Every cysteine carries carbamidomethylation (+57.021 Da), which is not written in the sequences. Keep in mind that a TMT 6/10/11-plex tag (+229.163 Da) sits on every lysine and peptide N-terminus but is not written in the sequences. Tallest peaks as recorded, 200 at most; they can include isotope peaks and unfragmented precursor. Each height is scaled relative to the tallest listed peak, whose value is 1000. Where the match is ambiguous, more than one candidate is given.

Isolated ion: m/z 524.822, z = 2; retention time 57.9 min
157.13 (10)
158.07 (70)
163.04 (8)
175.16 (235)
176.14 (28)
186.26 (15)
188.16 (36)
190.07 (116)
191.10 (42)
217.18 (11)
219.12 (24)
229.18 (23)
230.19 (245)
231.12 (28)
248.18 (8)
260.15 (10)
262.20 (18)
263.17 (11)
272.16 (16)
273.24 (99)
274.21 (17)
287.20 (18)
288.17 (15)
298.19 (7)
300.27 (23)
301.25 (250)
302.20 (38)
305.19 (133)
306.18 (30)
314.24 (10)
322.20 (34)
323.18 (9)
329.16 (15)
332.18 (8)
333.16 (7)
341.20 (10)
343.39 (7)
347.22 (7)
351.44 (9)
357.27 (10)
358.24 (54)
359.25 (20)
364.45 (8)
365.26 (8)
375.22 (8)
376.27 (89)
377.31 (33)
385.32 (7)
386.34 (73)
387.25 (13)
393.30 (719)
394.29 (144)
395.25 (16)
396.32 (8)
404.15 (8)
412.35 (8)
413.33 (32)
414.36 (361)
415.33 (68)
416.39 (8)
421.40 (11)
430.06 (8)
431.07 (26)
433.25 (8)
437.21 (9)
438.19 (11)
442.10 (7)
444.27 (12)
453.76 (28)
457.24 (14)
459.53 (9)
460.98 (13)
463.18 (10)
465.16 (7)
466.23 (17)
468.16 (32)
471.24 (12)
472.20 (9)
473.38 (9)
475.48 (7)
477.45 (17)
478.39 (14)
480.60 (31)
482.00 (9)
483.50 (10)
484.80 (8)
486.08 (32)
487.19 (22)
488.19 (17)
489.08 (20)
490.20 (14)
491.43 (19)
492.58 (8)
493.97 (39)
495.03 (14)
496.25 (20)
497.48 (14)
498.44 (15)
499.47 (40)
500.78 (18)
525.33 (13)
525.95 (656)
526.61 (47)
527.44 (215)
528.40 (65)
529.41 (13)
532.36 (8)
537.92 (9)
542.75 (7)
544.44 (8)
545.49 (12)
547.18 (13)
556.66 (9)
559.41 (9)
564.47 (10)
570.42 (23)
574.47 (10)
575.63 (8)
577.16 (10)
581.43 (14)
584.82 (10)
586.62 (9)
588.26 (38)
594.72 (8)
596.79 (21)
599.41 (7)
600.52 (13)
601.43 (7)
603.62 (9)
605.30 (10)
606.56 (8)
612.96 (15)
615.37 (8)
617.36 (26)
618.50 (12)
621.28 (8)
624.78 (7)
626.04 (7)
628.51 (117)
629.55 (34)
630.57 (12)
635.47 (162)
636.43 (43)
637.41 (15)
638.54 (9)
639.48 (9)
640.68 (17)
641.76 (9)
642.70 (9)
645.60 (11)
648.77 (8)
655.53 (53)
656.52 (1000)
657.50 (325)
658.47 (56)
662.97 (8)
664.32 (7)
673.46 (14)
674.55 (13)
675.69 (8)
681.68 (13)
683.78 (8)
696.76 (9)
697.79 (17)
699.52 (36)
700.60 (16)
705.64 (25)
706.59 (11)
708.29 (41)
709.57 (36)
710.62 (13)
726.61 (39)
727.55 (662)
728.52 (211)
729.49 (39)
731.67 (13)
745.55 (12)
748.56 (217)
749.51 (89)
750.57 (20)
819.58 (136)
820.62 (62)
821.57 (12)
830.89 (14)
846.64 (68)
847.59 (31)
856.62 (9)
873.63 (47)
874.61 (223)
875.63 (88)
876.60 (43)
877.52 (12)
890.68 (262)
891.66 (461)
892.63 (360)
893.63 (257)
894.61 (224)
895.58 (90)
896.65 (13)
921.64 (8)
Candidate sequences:
1. ALLEAFR	fairly high
Modified residues: only the fixed ones; Formula: C46[13C]4H82N11[15N]O12; Share of listed intensity explained: 52%; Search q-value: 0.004
What each peak is:
- 175.16: y1
- 322.20: y2
- 393.30: y3
- 635.47: y5
- 748.56: y6
- 301.25: b1
- 414.36: b2
- 527.44: b3
- 656.52: b4
- 727.55: b5
- 874.61: b6
- 305.19: y2-NH3
- 376.27: y3-NH3
- 617.36: y5-H2O
- 709.57: b5-H2O
- 273.24: a1
- 386.34: a2
- 499.47: a3
- 628.51: a4
- 699.52: a5
- 846.64: a6
- 394.29: y3 13C
- 415.33: b2 13C
- 528.40: b3 13C
- 618.50: y5-H2O 13C
- 636.43: y5 13C
- 657.50: b4 13C
- 710.62: b5-H2O 13C
- 728.52: b5 13C
- 749.51: y6 13C
- 875.63: b6 13C

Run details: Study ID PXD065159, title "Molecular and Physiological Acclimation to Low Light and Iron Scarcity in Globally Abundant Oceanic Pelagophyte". Sample organism: Pelagomonas calceolata. The peptides result from digestion with trypsin. Acquisition details: instrument LTQ Orbitrap Velos, fragmentation CID. MS2 resolution: low (0.5 m/z tolerance).